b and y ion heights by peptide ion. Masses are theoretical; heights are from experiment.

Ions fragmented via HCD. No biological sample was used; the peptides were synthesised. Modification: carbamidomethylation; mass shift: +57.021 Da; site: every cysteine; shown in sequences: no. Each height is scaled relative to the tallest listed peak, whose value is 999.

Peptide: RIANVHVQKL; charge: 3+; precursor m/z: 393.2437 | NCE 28
-----
132.102:310 [y1]
260.197:240 [y2]
270.192:90 [b2]
312.695:180 [y5(2+)]
341.230:150 [b3]
346.204:999 [b6(2+)]
362.229:20 [y6(2+)]
395.738:410 [b7(2+)]
454.769:20 [y8(2+)]
455.272:719 [b4]
459.767:609 [b8(2+)]
487.324:170 [y4]
511.311:50 [y9(2+)]
523.815:290 [b9(2+)]
554.341:999 [b5]
624.383:160 [y5]
691.400:310 [b6]
790.468:280 [b7]
908.531:20 [y8]
918.527:60 [b8]
-----

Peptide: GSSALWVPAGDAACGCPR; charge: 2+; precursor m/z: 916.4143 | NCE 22
-----
272.172:20 [y2]
303.130:20 [b4]
416.214:50 [b5]
566.237:40 [y11(2+)]
602.293:110 [b6]
615.771:20 [y12(2+)]
701.362:290 [b7]
708.811:20 [y13(2+)]
765.353:10 [y14(2+)]
791.329:10 [y7]
963.377:20 [y9]
1131.467:999 [y11]
1230.535:200 [y12]
1416.615:100 [y13]
-----

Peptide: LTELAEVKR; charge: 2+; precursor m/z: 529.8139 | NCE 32
-----
175.119:250 [y1]
215.139:460 [b2]
301.685:50 [y5(2+)]
303.214:90 [y2]
344.182:250 [b3]
358.227:140 [y6(2+)]
402.282:190 [y3]
422.748:220 [y7(2+)]
457.266:40 [b4]
473.272:549 [y8(2+)]
528.303:20 [b5]
531.325:370 [y4]
602.362:999 [y5]
715.446:759 [y6]
844.489:999 [y7]
945.536:380 [y8]
-----

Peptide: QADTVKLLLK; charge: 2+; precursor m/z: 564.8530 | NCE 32
-----
147.113:999 [y1]
200.103:210 [b2]
260.197:659 [y2]
315.130:50 [b3]
373.281:210 [y3]
407.792:100 [y7(2+)]
465.305:140 [y8(2+)]
486.365:200 [y4]
491.800:80 [b9(2+)]
500.824:70 [y9(2+)]
614.460:330 [y5]
713.528:180 [y6]
814.576:150 [y7]
869.509:130 [b8]
929.603:490 [y8]
982.593:80 [b9]
1000.640:100 [y9]
-----

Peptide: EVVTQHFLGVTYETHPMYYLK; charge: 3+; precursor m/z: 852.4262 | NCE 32
-----
147.113:370 [y1]
229.118:509 [b2]
260.197:210 [y2]
328.187:130 [b3]
407.712:20 [y6(2+)]
421.214:10 [b7(2+)]
423.260:150 [y3]
429.234:60 [b4]
476.241:100 [y7(2+)]
526.765:60 [y8(2+)]
557.293:40 [b5]
586.324:130 [y4]
591.287:20 [y9(2+)]
606.325:20 [b11(2+)]
672.818:70 [y10(2+)]
694.352:160 [b6]
717.364:70 [y5]
723.342:100 [y11(2+)]
772.876:20 [y12(2+)]
801.387:60 [y13(2+)]
814.417:999 [y6]
841.420:170 [b7]
857.929:70 [y14(2+)]
871.431:70 [b15(2+)]
931.463:60 [y15(2+)]
951.476:150 [y7]
954.504:130 [b8]
985.477:70 [b17(2+)]
999.993:110 [y16(2+)]
1011.526:130 [b9]
1052.523:170 [y8]
1064.022:10 [y17(2+)]
1067.009:70 [b18(2+)]
1110.594:130 [b10]
1114.546:50 [y18(2+)]
1148.541:60 [b19(2+)]
1164.080:40 [y19(2+)]
1181.566:120 [y9]
1211.642:50 [b11]
1344.629:110 [y10]
1445.677:130 [y11]
1503.748:40 [b13]
1544.745:10 [y12]
1601.767:90 [y13]
1604.796:40 [b14]
1714.851:50 [y14]
1741.854:20 [b15]
1861.919:30 [y15]
-----

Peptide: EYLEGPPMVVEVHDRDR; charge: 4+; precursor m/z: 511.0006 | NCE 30
-----
175.119:140 [y1]
293.113:60 [b2]
349.670:20 [y5(2+)]
399.204:90 [y6(2+)]
406.197:10 [b3]
446.247:50 [y3]
451.563:70 [y11(3+)]
463.726:130 [y7(2+)]
483.914:210 [y12(3+)]
513.260:470 [y8(2+)]
562.794:539 [y9(2+)]
592.261:100 [b5]
628.314:290 [y10(2+)]
676.841:999 [y11(2+)]
689.314:60 [b6]
725.367:50 [y12(2+)]
753.878:200 [y13(2+)]
818.399:40 [y14(2+)]
-----

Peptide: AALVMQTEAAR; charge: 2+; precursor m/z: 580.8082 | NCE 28
-----
143.081:80 [b2]
175.119:20 [y1]
246.156:20 [y2]
256.166:470 [b3]
317.193:60 [y3]
355.234:170 [b4]
403.695:90 [y7(2+)]
446.236:70 [y4]
453.229:20 [y8(2+)]
486.274:20 [b5]
509.771:60 [y9(2+)]
547.283:200 [y5]
675.342:320 [y6]
806.383:999 [y7]
905.451:370 [y8]
1018.535:60 [y9]
-----

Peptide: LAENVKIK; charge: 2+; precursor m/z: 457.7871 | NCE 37
-----
147.113:446 [y1]
185.128:999 [b2]
260.197:478 [y2]
301.205:21 [y5(2+)]
314.171:85 [b3]
365.727:32 [y6(2+)]
388.292:861 [y3]
401.245:106 [y7(2+)]
428.214:85 [b4]
487.360:330 [y4]
527.282:74 [b5]
601.403:563 [y5]
655.377:521 [b6]
730.446:712 [y6]
768.461:11 [b7]
801.483:924 [y7]
-----

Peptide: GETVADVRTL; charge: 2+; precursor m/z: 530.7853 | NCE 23
-----
187.071:150 [b2]
233.150:50 [y2]
288.119:230 [b3]
387.187:90 [b4]
387.229:20 [y7(2+)]
389.251:90 [y3]
437.753:150 [y8(2+)]
458.225:50 [b5]
488.319:200 [y4]
573.251:20 [b6]
603.346:320 [y5]
672.320:20 [b7]
674.383:999 [y6]
773.452:240 [y7]
828.421:50 [b8]
874.499:180 [y8]
929.469:10 [b9]
-----

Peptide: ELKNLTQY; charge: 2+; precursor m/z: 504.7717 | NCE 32
-----
182.081:999 [y1]
243.134:50 [b2]
310.140:130 [y2]
371.229:20 [b3]
411.187:40 [y3]
485.272:100 [b4]
524.271:40 [y4]
598.356:140 [b5]
699.404:120 [b6]
766.409:200 [y6]
827.462:80 [b7]
-----

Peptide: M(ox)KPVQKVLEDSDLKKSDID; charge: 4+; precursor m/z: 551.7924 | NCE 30
-----
134.045:205 [y1]
247.129:128 [y2]
276.138:307 [b2]
364.710:51 [b6(2+)]
409.735:897 [y7(2+)]
414.244:230 [b7(2+)]
470.786:102 [b8(2+)]
472.259:154 [b4]
510.764:333 [y9(2+)]
535.307:77 [b9(2+)]
535.617:77 [y14(3+)]
543.296:154 [b14(3+)]
568.278:102 [y10(2+)]
577.283:154 [y5]
592.821:205 [b10(2+)]
600.317:205 [b5]
632.799:282 [y11(2+)]
643.677:948 [y17(3+)]
653.347:410 [b17(3+)]
686.376:102 [y18(3+)]
689.341:999 [y12(2+)]
691.042:205 [b18(3+)]
693.850:487 [b12(2+)]
705.378:77 [y6]
728.412:102 [b6]
738.875:538 [y13(2+)]
802.923:179 [y14(2+)]
827.481:77 [b7]
866.952:128 [y15(2+)]
916.486:51 [y16(2+)]
-----

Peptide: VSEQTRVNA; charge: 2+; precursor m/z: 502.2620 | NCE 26
-----
187.108:519 [b2]
204.098:220 [y2]
444.209:190 [b4]
452.728:140 [y8(2+)]
459.267:140 [y4]
560.315:539 [y5]
688.374:789 [y6]
701.358:210 [b6]
800.426:420 [b7]
817.416:959 [y7]
904.448:999 [y8]
914.469:110 [b8]
-----

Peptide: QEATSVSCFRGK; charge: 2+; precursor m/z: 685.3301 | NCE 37
-----
147.113:110 [y1]
204.134:100 [y2]
258.108:240 [b2]
507.304:110 [y4]
612.277:80 [b11(2+)]
667.334:310 [y5]
754.366:999 [y6]
853.435:340 [y7]
940.467:490 [y8]
1041.515:360 [y9]
1112.552:470 [y10]
1241.594:80 [y11]
-----